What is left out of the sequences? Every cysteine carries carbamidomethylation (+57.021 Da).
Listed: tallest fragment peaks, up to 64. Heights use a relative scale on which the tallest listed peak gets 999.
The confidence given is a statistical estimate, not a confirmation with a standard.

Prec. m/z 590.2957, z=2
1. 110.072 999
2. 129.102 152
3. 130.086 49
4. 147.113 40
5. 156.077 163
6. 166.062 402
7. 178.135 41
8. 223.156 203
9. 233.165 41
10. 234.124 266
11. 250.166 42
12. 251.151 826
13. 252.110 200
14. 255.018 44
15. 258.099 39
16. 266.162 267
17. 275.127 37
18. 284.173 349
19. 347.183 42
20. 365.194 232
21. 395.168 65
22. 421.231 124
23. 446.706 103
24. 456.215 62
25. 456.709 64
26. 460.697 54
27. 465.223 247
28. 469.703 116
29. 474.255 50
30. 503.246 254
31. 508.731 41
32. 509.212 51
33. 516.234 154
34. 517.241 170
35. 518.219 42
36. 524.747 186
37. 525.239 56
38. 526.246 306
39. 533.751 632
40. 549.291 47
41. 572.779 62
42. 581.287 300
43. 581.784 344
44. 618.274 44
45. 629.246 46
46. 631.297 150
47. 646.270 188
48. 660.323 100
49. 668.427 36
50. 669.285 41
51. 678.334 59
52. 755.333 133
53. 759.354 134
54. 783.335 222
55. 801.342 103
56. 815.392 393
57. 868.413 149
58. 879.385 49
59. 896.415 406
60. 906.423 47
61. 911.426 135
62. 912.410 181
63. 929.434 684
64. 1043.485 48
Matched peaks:
imm H: 110.07
y1-H2O: 129.10
y1-NH3: 130.09
y1: 147.11
a2: 223.16
b2: 251.15
int(HN): 252.11
y2-H2O: 266.16
int(HH): 275.13
y2: 284.17
b3-H2O: 347.18
b3: 365.19
int(HEQ): 395.17
y3: 421.23
y7-H2O++: 456.22
y7-NH3++: 456.71
y7++: 465.22
b8-NH3++: 508.73
int(NHEQ): 509.21
b8++: 517.24
y8-H2O++: 524.75
y8-NH3++: 525.24
y8++: 533.75
y4: 549.29
prec-H2O++: 581.29
prec-NH3++: 581.78
b5: 631.30
y5-H2O: 660.32
y5: 678.33
b6: 759.35
y6: 815.39
b7-NH3: 879.39
b7: 896.42
y7-H2O: 911.43
y7-NH3: 912.41
y7: 929.43
Peptide candidates:
- IHNHEQHHK [almost certain]
Monoisotopic mass: 1178.5693 Da; Precursor mass error: +6.4 ppm; Intensity explained: 71%; Protein match: Procollagen-lysine,2-oxoglutarate 5-dioxygenase 1 (PLOD1, Q02809); Observed mass: 1178.577 Da

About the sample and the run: Species sampled: Homo sapiens. The fragmentation method was HCD.